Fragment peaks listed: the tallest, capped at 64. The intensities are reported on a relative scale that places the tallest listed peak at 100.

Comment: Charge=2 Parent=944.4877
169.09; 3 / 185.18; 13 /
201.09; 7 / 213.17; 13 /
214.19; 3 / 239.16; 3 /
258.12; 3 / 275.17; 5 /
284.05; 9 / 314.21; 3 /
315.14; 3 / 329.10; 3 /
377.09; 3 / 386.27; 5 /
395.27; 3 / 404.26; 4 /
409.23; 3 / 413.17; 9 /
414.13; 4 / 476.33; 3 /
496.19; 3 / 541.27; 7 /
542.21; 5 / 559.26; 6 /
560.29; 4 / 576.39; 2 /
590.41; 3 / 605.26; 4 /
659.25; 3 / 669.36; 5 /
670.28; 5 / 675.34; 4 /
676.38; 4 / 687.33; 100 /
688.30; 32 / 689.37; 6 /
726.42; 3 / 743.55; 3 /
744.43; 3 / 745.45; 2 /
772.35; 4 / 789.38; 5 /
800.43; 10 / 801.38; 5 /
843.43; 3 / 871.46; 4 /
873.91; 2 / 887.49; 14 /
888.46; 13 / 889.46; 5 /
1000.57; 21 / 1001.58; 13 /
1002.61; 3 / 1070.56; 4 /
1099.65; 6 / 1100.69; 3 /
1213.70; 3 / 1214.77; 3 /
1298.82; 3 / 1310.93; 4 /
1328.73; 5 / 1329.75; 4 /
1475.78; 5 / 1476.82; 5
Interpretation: VLAEFDNVLSIPGEEQK
ID confidence: 99%
Modifications: none
Formula: C84H134N20O29
Monoisotopic mass: 1886.9626 Da
Mass error: -0.9 ppm
Explained intensity: 77%
Backbone bonds with an ion: 13 of 16
Source protein: Probable GTP-binding protein EngB (engB, B8I8N7)
Organism: Ruminiclostridium cellulolyticum
Precursor neutral mass: 1886.961 Da
Ion assignments: {"275.17": "y2", "404.26": "y3", "590.41": "y5", "687.33": "y6", "800.43": "y7", "887.49": "y8", "1000.57": "y9", "1099.65": "y10", "1213.70": "y11", "1328.73": "y12", "1475.78": "y13", "213.17": "b2", "284.05": "b3", "413.17": "b4", "560.29": "b5", "675.34": "b6", "789.38": "b7", "888.46": "b8", "1001.58": "b9", "1298.82": "b12", "258.12": "y2-NH3", "386.27": "y3-H2O", "669.36": "y6-H2O", "395.27": "b4-H2O", "772.35": "b7-NH3", "871.46": "b8-NH3", "1070.56": "b10-H2O", "185.18": "a2", "688.30": "y6 isotope", "801.38": "y7 isotope", "889.46": "b8 isotope", "1002.61": "b9 isotope", "1100.69": "y10 isotope", "1329.75": "y12 isotope", "1476.82": "y13 isotope"}

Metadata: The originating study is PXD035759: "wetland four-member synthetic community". Conditions of this sample: organism: Ruminiclostridium cellulolyticum + Desulfovibrio vulgaris + Methanospirillum hungatei + Methanosaeta concilii; strain: H10 + Hildenborough + JF-1 + GP6; material: cells (quad-culture cell pellet); medium: modified VM medium with 10 g/L cellulose. The digestion used trypsin. The peptide ions were fragmented by HCD; the mass spectrometer was LTQ Orbitrap Elite. Fragments were measured at unit resolution, so match them within 0.5 m/z.